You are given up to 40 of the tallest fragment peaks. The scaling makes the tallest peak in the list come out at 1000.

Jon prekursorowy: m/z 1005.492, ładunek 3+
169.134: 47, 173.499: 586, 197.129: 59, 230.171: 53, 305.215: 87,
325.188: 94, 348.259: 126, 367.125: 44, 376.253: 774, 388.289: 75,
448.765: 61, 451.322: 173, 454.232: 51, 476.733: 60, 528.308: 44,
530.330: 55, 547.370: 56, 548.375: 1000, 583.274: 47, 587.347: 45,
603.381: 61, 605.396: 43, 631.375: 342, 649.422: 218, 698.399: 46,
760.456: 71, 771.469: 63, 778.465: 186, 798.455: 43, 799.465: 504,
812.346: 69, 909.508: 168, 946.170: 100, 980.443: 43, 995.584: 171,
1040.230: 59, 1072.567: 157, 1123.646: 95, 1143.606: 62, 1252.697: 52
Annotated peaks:
| m/z | ion |
|---|---|
| 548.38 | y2 |
| 376.25 | b1 |
| 799.47 | b6 |
| 631.38 | b4 |
| 649.42 | y3 |
| 778.47 | y4 |
| 451.32 | y1 |
| 995.58 | b8 |
| 909.51 | y5 |
| 1072.57 | y6 |
| 348.26 | a1 |
| 1123.65 | b9 |
| 325.19 | internal PVQ |
| 305.22 | whole tag |
| 760.46 | y4-H2O |
| 771.47 | a6 |
| 1143.61 | y7 |
| 603.38 | a4 |
| 197.13 | internal PV |
| 530.33 | b3 |
| 1252.70 | b10 |
| 454.23 | internal PVQE |
| 583.27 | internal PVQEE |
| 169.13 | internal PV-CO |
Best candidate: [+304.2071]-APGTPAPVQEENDC[+57.0215]TAYMETPK[+304.2071]
Estimated confidence: 0.90
Modifications: a TMTpro tag on the N-terminus, carbamidomethylation on C14 and a TMTpro tag on K22 | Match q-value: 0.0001 | Protein match: Proliferation marker protein Ki-67 (Mki67, E9PVX6) | Location: 1397-1418 | Organism: Mus musculus | Observed mass: 3013.454 Da | Order taken from the database: P2-G3, P5-A6, P7-V8, E11-T15

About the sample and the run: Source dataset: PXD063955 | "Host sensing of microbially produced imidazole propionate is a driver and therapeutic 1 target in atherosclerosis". The sample was taken from Mus musculus. The peptides come from proteins digested with trypsin. Fragmentation was carried out by HCD, with Orbitrap Fusion as the instrument.